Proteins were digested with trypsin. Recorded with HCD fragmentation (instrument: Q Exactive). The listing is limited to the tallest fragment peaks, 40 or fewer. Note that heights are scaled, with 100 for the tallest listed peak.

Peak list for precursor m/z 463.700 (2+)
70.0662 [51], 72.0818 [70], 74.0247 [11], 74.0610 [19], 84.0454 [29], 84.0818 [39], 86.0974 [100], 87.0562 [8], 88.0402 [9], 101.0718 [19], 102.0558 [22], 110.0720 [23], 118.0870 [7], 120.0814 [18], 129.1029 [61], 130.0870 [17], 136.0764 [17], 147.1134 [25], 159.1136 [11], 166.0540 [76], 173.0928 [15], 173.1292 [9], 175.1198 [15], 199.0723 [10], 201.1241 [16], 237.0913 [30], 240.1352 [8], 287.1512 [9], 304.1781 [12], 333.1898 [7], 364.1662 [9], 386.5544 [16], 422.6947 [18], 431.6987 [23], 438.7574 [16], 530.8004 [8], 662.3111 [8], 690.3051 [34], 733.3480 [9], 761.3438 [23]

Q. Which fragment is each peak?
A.
166.0540: y1 +M[Oxidation]
237.0913: y2 +A
304.1781: b2 +FR
690.3051: b5 +C[Carbamidomethyl]PE
761.3438: b6 +A
173.0928: y2-64
287.1512: b2-17
662.3111: a5
733.3480: a6
431.6987: parent-64^2
70.0662: imm. P
84.0454: imm. E-18
102.0558: imm. E
120.0814: imm. F

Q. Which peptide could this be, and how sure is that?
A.
1) FRC[Carbamidomethyl]PEAM[Oxidation] (confidence 95%)

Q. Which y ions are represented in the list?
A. y1 and y2.

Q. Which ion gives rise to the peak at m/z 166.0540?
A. The peak at m/z 166.0540 is y1: the last residue (M), charge 1+.

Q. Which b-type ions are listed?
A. b2, b5 and b6.

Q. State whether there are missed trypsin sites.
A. 1, located after R2.